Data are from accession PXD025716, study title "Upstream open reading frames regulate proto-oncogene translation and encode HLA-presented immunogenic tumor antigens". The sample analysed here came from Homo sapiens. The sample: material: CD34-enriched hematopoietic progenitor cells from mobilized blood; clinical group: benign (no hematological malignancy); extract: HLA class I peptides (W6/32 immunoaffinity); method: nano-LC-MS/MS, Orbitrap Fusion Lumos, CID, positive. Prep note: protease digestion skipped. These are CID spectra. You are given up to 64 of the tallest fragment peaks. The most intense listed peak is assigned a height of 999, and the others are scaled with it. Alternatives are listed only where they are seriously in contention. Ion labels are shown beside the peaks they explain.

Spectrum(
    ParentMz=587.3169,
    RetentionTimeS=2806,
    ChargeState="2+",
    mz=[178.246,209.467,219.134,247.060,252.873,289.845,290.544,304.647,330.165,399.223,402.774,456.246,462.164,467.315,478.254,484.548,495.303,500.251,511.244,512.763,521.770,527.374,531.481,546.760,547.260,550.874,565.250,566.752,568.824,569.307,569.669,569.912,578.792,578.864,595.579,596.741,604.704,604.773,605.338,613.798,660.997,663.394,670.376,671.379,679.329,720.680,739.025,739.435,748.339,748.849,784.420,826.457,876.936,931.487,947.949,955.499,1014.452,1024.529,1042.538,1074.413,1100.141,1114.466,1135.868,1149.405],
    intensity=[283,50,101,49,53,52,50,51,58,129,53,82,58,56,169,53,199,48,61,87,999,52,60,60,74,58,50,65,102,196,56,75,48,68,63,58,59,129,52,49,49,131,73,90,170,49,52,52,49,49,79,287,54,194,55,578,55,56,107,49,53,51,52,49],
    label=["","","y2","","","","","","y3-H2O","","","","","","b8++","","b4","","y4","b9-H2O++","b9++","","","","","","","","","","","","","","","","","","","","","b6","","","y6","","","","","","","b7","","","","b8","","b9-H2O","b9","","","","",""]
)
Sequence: RPQLPAYESL
Posterior probability: 99%
Not ruled out: nothing close
Modifications: none; Chemical formula: C53H84N14O16; Share of listed intensity explained: 46%; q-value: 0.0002; Protein: Midasin (MDN1, Q9NU22); Organism: Homo sapiens; Precursor neutral mass: 1172.619 Da